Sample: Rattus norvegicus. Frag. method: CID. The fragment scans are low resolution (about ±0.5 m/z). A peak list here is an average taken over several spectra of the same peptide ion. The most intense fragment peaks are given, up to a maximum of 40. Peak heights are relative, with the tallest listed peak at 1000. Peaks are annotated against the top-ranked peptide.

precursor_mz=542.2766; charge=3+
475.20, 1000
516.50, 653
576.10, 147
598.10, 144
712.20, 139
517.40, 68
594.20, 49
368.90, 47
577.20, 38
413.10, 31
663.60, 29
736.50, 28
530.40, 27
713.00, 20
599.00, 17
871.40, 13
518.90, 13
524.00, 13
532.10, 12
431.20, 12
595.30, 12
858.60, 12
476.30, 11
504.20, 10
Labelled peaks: 736.50 y6, 368.90 y6(2+), 516.50 y9(2+), 598.10 y10(2+), 663.60 y11(2+), 712.20 y12(2+), 475.20 y12(3+), 594.20 b5, 413.10 b4-18, 576.10 b5-18, 577.20 b5-18+i, 595.30 b5+i
Peptide call: DSPMYPVVPVHLDR, good, 90%
Modifications: none
Matched intensity: 91%